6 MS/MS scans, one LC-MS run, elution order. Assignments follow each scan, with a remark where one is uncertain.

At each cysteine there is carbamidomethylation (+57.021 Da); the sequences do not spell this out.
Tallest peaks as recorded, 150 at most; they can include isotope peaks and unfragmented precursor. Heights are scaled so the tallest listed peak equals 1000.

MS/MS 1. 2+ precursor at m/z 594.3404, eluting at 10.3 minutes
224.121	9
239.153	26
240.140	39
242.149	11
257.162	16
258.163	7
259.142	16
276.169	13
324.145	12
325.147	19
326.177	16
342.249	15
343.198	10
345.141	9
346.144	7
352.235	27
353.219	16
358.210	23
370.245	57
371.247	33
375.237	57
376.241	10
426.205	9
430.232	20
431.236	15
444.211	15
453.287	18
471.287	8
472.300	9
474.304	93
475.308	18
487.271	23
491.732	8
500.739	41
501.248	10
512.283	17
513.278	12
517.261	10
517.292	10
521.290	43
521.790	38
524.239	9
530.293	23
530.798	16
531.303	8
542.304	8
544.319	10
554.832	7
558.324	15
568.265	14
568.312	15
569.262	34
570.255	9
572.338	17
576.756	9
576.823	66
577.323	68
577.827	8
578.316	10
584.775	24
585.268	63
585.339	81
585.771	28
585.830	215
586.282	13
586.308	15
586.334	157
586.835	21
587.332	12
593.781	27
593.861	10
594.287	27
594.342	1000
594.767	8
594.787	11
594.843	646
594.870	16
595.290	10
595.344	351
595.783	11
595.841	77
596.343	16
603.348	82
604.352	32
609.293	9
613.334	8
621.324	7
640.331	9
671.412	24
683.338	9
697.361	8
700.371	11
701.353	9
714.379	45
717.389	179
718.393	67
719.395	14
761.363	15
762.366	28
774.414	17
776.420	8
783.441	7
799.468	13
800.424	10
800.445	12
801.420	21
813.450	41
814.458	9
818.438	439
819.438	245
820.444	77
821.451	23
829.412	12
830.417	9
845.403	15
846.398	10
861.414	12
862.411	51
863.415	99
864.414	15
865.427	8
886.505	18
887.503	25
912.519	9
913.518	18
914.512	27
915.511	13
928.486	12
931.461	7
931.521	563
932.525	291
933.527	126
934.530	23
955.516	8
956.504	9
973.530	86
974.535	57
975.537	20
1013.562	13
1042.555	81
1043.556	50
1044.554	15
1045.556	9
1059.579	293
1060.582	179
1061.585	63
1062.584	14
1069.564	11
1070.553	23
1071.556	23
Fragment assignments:
276.169 → y2
375.237 → y3
474.304 → y4
603.348 → y5
717.389 → y6
818.438 → y7
931.521 → y8
1059.579 → y9
530.293 → y9^2+
257.162 → b2
370.245 → b3
471.287 → b4
585.339 → b5
714.379 → b6
813.450 → b7
912.519 → b8
1013.562 → b9
259.142 → y2-NH3
358.210 → y3-NH3
700.371 → y6-NH3
800.424 → y7-H2O
801.420 → y7-NH3
913.518 → y8-H2O
1042.555 → y9-NH3
521.290 → y9-H2O^2+
239.153 → b2-H2O
352.235 → b3-H2O
353.219 → b3-NH3
453.287 → b4-H2O
568.312 → b5-NH3
697.361 → b6-NH3
342.249 → a3
585.830 → precursor-NH3^2+
594.342 → precursor^2+
242.149 → QI internal
343.198 → QIT internal
345.141 → TNE internal
444.211 → TNEV internal
376.241 → y3 isotope
475.308 → y4 isotope
521.790 → y9-H2O^2+ isotope
530.798 → y9^2+ isotope
531.303 → y9^2+ 2nd isotope
586.334 → precursor-NH3^2+ isotope
586.835 → precursor-NH3^2+ 2nd isotope
587.332 → precursor-NH3^2+ 3rd isotope
594.843 → precursor^2+ isotope
595.344 → precursor^2+ 2nd isotope
595.841 → precursor^2+ 3rd isotope
604.352 → y5 isotope
718.393 → y6 isotope
719.395 → y6 2nd isotope
814.458 → b7 isotope
819.438 → y7 isotope
820.444 → y7 2nd isotope
821.451 → y7 3rd isotope
932.525 → y8 isotope
933.527 → y8 2nd isotope
934.530 → y8 3rd isotope
1043.556 → y9-NH3 isotope
1044.554 → y9-NH3 2nd isotope
1045.556 → y9-NH3 3rd isotope
1060.582 → y9 isotope
1061.585 → y9 2nd isotope
1062.584 → y9 3rd isotope
Candidate peptides: {"KQITNEVVTR": 0.99}
Neutral mass: 1186.666 Da

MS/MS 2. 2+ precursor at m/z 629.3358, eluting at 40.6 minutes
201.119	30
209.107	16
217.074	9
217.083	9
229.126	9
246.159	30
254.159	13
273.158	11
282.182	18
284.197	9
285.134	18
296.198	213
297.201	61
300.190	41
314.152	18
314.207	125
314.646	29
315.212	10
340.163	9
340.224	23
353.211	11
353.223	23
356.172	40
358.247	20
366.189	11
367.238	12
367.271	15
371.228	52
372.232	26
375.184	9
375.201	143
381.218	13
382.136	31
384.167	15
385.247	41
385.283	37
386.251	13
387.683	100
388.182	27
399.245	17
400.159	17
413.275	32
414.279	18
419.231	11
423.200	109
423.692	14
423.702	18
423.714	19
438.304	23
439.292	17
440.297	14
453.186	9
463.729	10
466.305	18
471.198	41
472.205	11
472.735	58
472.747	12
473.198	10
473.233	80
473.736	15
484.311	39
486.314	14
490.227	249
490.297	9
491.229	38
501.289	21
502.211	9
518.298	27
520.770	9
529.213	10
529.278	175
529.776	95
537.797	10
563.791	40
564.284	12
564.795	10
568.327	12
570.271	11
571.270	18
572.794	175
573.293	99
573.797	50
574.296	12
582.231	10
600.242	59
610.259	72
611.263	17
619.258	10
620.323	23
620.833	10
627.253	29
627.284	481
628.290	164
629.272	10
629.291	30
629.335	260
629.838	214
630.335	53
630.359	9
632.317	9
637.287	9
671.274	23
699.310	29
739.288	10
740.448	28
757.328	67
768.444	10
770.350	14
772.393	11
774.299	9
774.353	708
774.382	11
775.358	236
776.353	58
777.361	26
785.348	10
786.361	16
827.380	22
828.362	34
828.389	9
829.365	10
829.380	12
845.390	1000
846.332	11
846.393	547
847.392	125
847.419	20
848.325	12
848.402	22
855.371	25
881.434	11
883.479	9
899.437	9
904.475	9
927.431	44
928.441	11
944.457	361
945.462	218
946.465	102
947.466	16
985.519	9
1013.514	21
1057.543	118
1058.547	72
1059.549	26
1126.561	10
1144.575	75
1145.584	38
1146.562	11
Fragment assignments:
246.159 → y2
375.201 → y3
490.227 → y4
627.284 → y5
314.152 → y5^2+
774.353 → y6
387.683 → y6^2+
845.390 → y7
423.200 → y7^2+
944.457 → y8
472.735 → y8^2+
1057.543 → y9
529.278 → y9^2+
1144.575 → y10
572.794 → y10^2+
314.207 → b3
413.275 → b4
484.311 → b5
768.444 → b7
883.479 → b8
229.126 → y2-NH3
473.198 → y4-NH3
610.259 → y5-NH3
757.328 → y6-NH3
827.380 → y7-H2O
828.362 → y7-NH3
927.431 → y8-NH3
463.729 → y8-H2O^2+
520.770 → y9-NH3^2+
1126.561 → y10-H2O
563.791 → y10-H2O^2+
564.284 → y10-NH3^2+
296.198 → b3-H2O
466.305 → b5-H2O
385.283 → a4
740.448 → a7
620.323 → precursor-H2O^2+
629.335 → precursor^2+
282.182 → SLV-H2O internal
284.197 → LVA internal
285.134 → FH internal
300.190 → SLV internal
356.172 → AFH internal
371.228 → SLVA internal
382.136 → HDE internal
400.159 → FHD internal
471.198 → AFHD internal
297.201 → b3-H2O isotope
315.212 → b3 isotope
372.232 → SLVA internal isotope
388.182 → y6^2+ isotope
414.279 → b4 isotope
423.702 → y7^2+ isotope
472.205 → AFHD internal isotope
491.229 → y4 isotope
529.776 → y9^2+ isotope
573.293 → y10^2+ isotope
573.797 → y10^2+ 2nd isotope
574.296 → y10^2+ 3rd isotope
611.263 → y5-NH3 isotope
628.290 → y5 isotope
629.291 → y5 2nd isotope
629.838 → precursor^2+ isotope
630.335 → precursor^2+ 2nd isotope
775.358 → y6 isotope
828.389 → y7-H2O isotope
829.365 → y7-NH3 isotope
846.393 → y7 isotope
847.392 → y7 2nd isotope
848.402 → y7 3rd isotope
928.441 → y8-NH3 isotope
945.462 → y8 isotope
946.465 → y8 2nd isotope
947.466 → y8 3rd isotope
1058.547 → y9 isotope
1059.549 → y9 2nd isotope
1145.584 → y10 isotope
Candidate peptides: {"LSLVAFHDEAR": 0.99}
Neutral mass: 1256.657 Da

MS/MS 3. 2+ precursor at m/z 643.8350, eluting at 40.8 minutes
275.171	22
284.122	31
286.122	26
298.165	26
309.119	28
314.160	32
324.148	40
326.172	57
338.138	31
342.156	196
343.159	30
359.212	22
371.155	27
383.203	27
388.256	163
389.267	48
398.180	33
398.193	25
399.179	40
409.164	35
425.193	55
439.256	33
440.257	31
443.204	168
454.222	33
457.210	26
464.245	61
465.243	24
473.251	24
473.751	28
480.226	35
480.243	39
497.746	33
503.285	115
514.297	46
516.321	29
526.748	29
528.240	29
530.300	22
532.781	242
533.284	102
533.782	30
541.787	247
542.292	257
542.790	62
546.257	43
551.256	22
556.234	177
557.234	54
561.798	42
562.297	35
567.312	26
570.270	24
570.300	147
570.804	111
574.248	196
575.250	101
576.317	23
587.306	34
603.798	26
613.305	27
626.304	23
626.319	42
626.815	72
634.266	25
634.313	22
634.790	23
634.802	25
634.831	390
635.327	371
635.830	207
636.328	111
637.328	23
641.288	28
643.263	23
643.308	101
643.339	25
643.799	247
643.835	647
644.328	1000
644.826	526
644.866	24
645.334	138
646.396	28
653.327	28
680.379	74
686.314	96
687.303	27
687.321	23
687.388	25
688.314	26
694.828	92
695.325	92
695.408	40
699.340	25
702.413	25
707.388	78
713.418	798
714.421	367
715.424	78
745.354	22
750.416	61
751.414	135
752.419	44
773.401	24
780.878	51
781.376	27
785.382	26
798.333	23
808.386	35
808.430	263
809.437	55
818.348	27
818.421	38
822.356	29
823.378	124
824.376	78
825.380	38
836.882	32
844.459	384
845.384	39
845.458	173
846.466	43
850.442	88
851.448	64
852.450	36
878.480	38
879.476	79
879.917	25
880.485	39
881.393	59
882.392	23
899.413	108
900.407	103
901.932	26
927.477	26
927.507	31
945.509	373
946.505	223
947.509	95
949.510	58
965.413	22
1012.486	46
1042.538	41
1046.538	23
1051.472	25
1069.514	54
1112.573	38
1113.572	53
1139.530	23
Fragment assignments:
275.171 → y3
388.256 → y4
503.285 → y5
713.418 → y7
844.459 → y8
945.509 → y9
473.251 → y9^2+
541.787 → y10^2+
570.300 → y11^2+
342.156 → b3
443.204 → b4
574.248 → b5
899.413 → b8
1012.486 → b9
1069.514 → b10
695.408 → y7-H2O
927.507 → y9-H2O
464.245 → y9-H2O^2+
532.781 → y10-H2O^2+
324.148 → b3-H2O
425.193 → b4-H2O
556.234 → b5-H2O
881.393 → b8-H2O
497.746 → b9-H2O^2+
314.160 → a3
634.831 → precursor-H2O^2+
643.835 → precursor^2+
326.172 → PID internal
439.256 → PIDL internal
457.210 → MPID internal
567.312 → PIDLGA internal
343.159 → b3 isotope
473.751 → y9^2+ isotope
533.284 → y10-H2O^2+ isotope
533.782 → y10-H2O^2+ 2nd isotope
542.292 → y10^2+ isotope
542.790 → y10^2+ 2nd isotope
557.234 → b5-H2O isotope
570.804 → y11^2+ isotope
575.250 → b5 isotope
635.327 → precursor-H2O^2+ isotope
635.830 → precursor-H2O^2+ 2nd isotope
636.328 → precursor-H2O^2+ 3rd isotope
714.421 → y7 isotope
715.424 → y7 2nd isotope
845.458 → y8 isotope
846.466 → y8 2nd isotope
882.392 → b8-H2O isotope
946.505 → y9 isotope
947.509 → y9 2nd isotope
Candidate peptides: {"FGHTMPIDLGAK": 0.99}
Neutral mass: 1285.655 Da

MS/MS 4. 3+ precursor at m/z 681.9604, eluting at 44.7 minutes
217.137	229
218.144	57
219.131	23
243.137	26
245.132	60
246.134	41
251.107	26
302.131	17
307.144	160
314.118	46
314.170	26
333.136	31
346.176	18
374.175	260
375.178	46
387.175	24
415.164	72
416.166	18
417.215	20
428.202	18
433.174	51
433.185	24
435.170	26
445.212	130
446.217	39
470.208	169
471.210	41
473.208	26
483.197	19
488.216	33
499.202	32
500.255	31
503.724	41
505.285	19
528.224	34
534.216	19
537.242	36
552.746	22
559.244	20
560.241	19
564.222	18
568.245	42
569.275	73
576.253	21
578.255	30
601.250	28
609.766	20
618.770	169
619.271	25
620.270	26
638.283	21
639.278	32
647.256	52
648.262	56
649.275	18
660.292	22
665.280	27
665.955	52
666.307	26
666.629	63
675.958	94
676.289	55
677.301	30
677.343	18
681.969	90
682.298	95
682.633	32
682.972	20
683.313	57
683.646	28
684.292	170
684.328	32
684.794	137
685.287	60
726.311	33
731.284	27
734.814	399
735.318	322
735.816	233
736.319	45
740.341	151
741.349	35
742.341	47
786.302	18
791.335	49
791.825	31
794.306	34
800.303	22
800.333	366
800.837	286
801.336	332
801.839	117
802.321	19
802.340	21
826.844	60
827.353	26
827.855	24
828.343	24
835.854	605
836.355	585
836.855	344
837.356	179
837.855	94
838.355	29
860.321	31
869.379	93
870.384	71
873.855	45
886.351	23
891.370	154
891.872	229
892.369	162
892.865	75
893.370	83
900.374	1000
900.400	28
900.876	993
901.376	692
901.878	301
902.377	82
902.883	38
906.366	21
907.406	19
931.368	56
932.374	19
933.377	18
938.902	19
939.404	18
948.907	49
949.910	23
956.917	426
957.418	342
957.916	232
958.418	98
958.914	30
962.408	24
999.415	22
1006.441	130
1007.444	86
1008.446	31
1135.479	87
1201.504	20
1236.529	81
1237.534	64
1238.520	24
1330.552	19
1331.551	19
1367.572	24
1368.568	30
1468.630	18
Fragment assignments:
307.144 → y2
470.208 → y3
569.275 → y4
1367.572 → y11
684.292 → y11^2+
1468.630 → y12
734.814 → y12^2+
800.333 → y13^2+
835.854 → y14^2+
900.374 → y15^2+
956.917 → y16^2+
638.283 → y16^3+
245.132 → b2
374.175 → b3
445.212 → b4
576.253 → b5
677.301 → b6
791.335 → y13-H2O^2+
791.825 → y13-NH3^2+
826.844 → y14-H2O^2+
891.370 → y15-H2O^2+
217.137 → a2
346.176 → a3
417.215 → a4
675.958 → precursor-H2O^3+
314.170 → LEA internal
433.174 → EAMT internal
375.178 → b3 isotope
446.217 → b4 isotope
471.210 → y3 isotope
676.289 → precursor-H2O^3+ isotope
684.794 → y11^2+ isotope
735.318 → y12^2+ isotope
735.816 → y12^2+ 2nd isotope
736.319 → y12^2+ 3rd isotope
800.837 → y13^2+ isotope
801.336 → y13^2+ 2nd isotope
801.839 → y13^2+ 3rd isotope
827.353 → y14-H2O^2+ isotope
827.855 → y14-H2O^2+ 2nd isotope
836.355 → y14^2+ isotope
836.855 → y14^2+ 2nd isotope
837.356 → y14^2+ 3rd isotope
891.872 → y15-H2O^2+ isotope
892.369 → y15-H2O^2+ 2nd isotope
892.865 → y15-H2O^2+ 3rd isotope
900.876 → y15^2+ isotope
901.376 → y15^2+ 2nd isotope
901.878 → y15^2+ 3rd isotope
957.418 → y16^2+ isotope
957.916 → y16^2+ 2nd isotope
958.418 → y16^2+ 3rd isotope
1368.568 → y11 isotope
Candidate peptides: {"MLEAMTM(ox)AEHEGQVYCK": 0.75, "MLEAMTMAEH(ox)EGQVYCK": 0.20}
The site of the modification is ambiguous.
Neutral mass: 2042.859 Da

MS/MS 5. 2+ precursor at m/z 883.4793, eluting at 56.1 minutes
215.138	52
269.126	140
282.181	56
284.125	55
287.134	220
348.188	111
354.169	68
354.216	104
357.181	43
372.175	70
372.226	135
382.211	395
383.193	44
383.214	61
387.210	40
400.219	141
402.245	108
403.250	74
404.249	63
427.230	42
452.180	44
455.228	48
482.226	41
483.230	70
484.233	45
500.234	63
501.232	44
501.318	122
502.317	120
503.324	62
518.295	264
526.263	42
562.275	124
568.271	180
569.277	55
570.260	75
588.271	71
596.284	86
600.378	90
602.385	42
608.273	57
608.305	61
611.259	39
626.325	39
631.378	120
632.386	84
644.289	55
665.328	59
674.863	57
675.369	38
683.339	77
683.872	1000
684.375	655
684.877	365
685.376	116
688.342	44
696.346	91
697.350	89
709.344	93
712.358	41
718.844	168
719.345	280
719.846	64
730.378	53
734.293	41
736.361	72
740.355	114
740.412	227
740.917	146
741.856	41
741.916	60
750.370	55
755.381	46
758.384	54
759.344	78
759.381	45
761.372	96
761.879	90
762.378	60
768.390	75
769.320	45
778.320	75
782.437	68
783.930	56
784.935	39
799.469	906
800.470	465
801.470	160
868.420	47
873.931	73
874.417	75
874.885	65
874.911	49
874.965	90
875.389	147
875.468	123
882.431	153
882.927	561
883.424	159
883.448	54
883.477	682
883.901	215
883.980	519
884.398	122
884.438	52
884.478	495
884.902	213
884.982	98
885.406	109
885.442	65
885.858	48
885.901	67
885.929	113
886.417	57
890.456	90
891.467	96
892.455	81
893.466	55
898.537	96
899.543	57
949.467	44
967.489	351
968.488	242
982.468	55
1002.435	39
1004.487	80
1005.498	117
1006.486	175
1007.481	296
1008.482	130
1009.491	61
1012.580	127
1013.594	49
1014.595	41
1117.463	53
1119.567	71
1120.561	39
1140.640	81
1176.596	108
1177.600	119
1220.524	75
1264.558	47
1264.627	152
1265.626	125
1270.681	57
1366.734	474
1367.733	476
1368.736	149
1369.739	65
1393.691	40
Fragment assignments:
348.188 → y3
518.295 → y5
631.378 → y6
799.469 → y8
898.537 → y9
1012.580 → y10
1140.640 → y12
1366.734 → y14
683.872 → y14^2+
740.412 → y15^2+
783.930 → y16^2+
287.134 → b3
400.219 → b4
683.339 → b7
868.420 → b9
967.489 → b10
782.437 → y8-NH3
674.863 → y14-H2O^2+
269.126 → b3-H2O
382.211 → b4-H2O
383.193 → b4-NH3
608.305 → b6-H2O
665.328 → b7-H2O
736.361 → b8-H2O
949.467 → b10-H2O
372.226 → a4
874.965 → precursor-NH3^2+
883.477 → precursor^2+
282.181 → PAL internal
284.125 → PEG internal
568.271 → PEGANV internal
383.214 → b4-H2O isotope
569.277 → PEGANV internal isotope
632.386 → y6 isotope
675.369 → y14-H2O^2+ isotope
684.375 → y14^2+ isotope
684.877 → y14^2+ 2nd isotope
685.376 → y14^2+ 3rd isotope
740.917 → y15^2+ isotope
800.470 → y8 isotope
801.470 → y8 2nd isotope
875.468 → precursor-NH3^2+ isotope
883.980 → precursor^2+ isotope
884.478 → precursor^2+ 2nd isotope
884.982 → precursor^2+ 3rd isotope
899.543 → y9 isotope
968.488 → b10 isotope
1367.733 → y14 isotope
1368.736 → y14 2nd isotope
1369.739 → y14 3rd isotope
Candidate peptides: {"AQSLPEGANVPALGLSNK": 0.99}
Neutral mass: 1764.944 Da

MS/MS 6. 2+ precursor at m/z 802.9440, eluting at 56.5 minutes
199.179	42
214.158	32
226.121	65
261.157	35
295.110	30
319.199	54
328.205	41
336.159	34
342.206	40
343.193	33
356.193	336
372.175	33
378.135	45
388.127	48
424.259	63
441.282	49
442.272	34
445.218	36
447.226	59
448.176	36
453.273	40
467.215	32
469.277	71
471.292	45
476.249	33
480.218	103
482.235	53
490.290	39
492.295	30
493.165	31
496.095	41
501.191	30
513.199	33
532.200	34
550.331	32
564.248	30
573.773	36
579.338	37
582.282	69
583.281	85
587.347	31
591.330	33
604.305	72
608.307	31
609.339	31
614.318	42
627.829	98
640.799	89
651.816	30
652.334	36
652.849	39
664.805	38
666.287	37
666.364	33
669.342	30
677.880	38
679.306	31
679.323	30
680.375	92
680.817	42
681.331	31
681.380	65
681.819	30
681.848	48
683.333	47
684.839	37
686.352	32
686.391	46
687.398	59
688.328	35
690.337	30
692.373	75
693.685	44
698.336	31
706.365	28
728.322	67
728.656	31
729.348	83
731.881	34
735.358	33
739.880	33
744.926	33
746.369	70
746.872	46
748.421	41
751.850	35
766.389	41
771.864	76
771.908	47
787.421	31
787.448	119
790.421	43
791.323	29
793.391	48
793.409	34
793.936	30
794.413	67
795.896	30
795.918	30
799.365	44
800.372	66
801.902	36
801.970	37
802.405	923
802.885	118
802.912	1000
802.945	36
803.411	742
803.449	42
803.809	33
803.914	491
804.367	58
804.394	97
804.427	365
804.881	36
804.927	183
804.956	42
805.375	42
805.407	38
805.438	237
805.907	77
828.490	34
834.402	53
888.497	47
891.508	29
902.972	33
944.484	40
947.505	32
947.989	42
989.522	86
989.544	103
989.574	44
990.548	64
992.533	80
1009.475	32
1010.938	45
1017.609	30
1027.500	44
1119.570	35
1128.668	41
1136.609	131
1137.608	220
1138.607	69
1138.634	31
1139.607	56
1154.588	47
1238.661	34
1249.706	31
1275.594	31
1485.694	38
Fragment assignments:
686.391 → y6
787.448 → y7
888.497 → y8
989.544 → y9
1136.609 → y10
1249.706 → y11
356.193 → b3
469.277 → b4
441.282 → y4-NH3
1119.570 → y10-NH3
680.375 → y12-H2O^2+
328.205 → a3
793.936 → precursor-H2O^2+
794.413 → precursor-NH3^2+
802.945 → precursor^2+
803.449 → precursor^2+ isotope
990.548 → y9 isotope
Candidate peptides: {"LNQIFTTTNNGLIR": 0.90}
Neutral mass: 1603.873 Da
Probably mixed in: LIVDHNIADYMTAK (2+), giving y3 319.199, b6 692.373, y7 799.365, b10 1154.588

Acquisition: Material from Adineta vaga was analysed. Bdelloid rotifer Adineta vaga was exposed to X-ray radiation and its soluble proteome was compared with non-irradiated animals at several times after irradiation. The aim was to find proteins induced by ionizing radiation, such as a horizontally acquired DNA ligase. Soluble protein extraction by Dounce lysis, dialysis, FASP tryptic digestion, nanoUHPLC (C18 25 cm) on timsTOF Pro (Bruker) nanoLC-MS/MS. Sample details: material: whole animal soluble protein extract. Enzymatic digestion was performed using trypsin. Acquired on timsTOF Pro.